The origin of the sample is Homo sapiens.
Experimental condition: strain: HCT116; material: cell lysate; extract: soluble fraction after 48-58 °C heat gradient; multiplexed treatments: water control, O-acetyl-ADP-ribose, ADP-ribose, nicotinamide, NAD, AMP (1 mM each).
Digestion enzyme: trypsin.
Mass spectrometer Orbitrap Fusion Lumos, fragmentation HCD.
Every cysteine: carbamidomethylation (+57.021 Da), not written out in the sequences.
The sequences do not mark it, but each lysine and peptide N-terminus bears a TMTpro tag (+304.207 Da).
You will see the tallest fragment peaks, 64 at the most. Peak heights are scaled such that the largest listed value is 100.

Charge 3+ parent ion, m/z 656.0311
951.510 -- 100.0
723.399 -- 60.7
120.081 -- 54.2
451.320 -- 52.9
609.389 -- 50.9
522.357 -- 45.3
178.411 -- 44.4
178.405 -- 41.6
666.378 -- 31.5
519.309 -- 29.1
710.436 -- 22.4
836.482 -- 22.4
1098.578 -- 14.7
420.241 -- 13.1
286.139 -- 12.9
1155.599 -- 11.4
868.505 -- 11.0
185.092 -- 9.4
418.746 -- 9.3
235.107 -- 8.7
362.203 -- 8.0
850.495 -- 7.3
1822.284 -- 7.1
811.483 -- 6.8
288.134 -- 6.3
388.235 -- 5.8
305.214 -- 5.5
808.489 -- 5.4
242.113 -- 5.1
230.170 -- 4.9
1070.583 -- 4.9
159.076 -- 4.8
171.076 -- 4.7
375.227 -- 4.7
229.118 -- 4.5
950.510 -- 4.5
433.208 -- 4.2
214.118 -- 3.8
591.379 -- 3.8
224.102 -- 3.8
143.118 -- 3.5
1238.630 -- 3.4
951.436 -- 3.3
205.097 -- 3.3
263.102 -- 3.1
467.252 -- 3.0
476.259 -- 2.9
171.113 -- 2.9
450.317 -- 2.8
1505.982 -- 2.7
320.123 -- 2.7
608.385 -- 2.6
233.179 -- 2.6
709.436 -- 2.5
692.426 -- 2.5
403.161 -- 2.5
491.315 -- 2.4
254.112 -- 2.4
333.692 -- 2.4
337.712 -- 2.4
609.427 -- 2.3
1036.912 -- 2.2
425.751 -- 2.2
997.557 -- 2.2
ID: DVFGLDFGTTSAK
Confidence in the match: 0.99
PTMs: only the fixed ones
Chemical formula: C77[13C]14H142N16[15N]4O27
Theoretical neutral mass: 1965.0704 Da
Bonds covered: 12 of 12
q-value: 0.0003
Protein match: Leucine-zipper-like transcriptional regulator 1 (LZTR1, Q8N653)
Neutral mass: 1965.071 Da
Residues the ladder does not order: none
Assigned peaks:
- 451.320: y1+
- 522.357: y2+
- 609.389: y3+
- 710.436: y4+
- 811.483: y5+
- 868.505: y6+
- 420.241: b1+
- 519.309: b2+
- 666.378: b3+
- 723.399: b4+
- 836.482: b5+
- 951.510: b6+
- 1098.578: b7+
- 1155.599: b8+
- 591.379: y3-H2O+
- 692.426: y4-H2O+
- 850.495: y6-H2O+
- 425.751: y6-H2O++
- 997.557: y7-H2O+
- 1238.630: b9-H2O+
- 491.315: a2+
- 808.489: a5+
- 1070.583: a7+
- 143.118: int GL-CO
- 159.076: int GT
- 171.113: int GL
- 205.097: int FG
- 229.118: int LD
- 235.107: int DF-CO
- 263.102: int DF
- 286.139: int GLD
- 320.123: int DFG
- 433.208: int FGLD
- 120.081: F immonium
- 305.214: tag ion